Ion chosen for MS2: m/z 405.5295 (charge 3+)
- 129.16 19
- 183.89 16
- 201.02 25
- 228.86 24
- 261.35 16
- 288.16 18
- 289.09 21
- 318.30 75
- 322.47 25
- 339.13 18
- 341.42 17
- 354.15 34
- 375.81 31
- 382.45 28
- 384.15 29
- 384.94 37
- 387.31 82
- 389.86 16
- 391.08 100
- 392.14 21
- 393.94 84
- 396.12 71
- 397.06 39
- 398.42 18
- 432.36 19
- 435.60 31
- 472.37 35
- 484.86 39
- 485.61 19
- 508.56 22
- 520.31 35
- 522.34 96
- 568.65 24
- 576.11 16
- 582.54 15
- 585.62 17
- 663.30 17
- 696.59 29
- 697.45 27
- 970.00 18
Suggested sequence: FVFGQNMSER
Est. probability: 0.98
Mods: none
Molecular formula: C53H79N15O16S
Monoisotopic mass: 1213.5550 Da
Error: +9.6 ppm
Intensity explained: 33%
From protein: Ran-binding protein 3 (RANBP3, Q9H6Z4)
Position in protein: 321-330
Peaks accounted for:
  318.30 y5++
  382.45 y6++
  391.08 y3+
  392.14 y3+ 13C
  393.94 b3+
  484.86 y8++
  522.34 y4+

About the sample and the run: The sample was sourced from Homo sapiens. Recorded for this sample: strain: ABC-1; material: cells; health: lung adenocarcinoma. The proteins were cleaved with trypsin. Precursors were fragmented using CID; instrument: LTQ Orbitrap. Fragments were measured at unit resolution, so match them within 0.5 m/z.